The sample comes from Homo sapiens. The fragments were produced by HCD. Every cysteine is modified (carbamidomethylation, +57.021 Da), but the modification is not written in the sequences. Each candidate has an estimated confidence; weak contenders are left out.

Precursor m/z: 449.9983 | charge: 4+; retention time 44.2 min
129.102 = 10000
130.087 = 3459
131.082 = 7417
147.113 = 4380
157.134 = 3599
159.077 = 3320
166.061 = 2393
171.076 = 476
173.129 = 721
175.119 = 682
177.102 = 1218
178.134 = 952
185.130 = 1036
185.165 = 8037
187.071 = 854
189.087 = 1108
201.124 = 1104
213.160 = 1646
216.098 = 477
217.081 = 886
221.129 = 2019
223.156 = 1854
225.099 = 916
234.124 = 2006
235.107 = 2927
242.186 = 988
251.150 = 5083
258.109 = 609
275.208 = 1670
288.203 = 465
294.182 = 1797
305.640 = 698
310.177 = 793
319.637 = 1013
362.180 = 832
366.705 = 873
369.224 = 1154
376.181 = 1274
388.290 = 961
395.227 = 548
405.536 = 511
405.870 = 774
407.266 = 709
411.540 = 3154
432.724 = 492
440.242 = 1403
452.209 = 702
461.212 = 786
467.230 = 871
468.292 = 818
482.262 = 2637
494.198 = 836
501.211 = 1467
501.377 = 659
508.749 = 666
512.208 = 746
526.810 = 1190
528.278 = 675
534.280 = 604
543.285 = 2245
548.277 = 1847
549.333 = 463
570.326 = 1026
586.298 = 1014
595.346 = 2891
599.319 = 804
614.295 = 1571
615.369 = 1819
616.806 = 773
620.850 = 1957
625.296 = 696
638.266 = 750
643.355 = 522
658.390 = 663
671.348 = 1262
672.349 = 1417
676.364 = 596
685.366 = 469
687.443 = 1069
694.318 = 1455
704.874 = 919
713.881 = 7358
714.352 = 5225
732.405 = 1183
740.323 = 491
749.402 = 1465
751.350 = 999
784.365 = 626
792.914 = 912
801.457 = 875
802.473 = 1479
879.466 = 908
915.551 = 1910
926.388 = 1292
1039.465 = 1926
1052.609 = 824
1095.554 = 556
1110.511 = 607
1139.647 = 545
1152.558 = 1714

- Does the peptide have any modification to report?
  None.

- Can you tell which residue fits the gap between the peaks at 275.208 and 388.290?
  It works out to 113.082, which fits leucine or isoleucine (L/I) (residue mass 113.084).

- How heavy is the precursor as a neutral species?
  1795.964 Da, the result of (m/z minus 1.00728) times 4.

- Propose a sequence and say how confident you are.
  #1 VISAGETSHLDGEILKK	99%

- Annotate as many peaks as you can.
  * 129.102 = y1-H2O
* 130.087 = y1-NH3
* 147.113 = y1
* 185.165 = a2
* 213.160 = b2
* 216.098 = int SAG
* 258.109 = int AGE
* 275.208 = y2
* 388.290 = y3
* 501.377 = y4
* 526.810 = y9^2
* 570.326 = y10^2
* 620.850 = y11^2
* 676.364 = y12-H2O^2
* 685.366 = y12^2
* 687.443 = y6
* 704.874 = y13-H2O^2
* 713.881 = y13^2
* 749.402 = y14^2
* 792.914 = y15^2
* 802.473 = y7
* 915.551 = y8
* 1052.609 = y9
* 1139.647 = y10

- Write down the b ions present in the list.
  b2.

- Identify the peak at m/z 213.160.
  Identity of m/z 213.160: b2 - the first 2 residues (VI), charge 1+.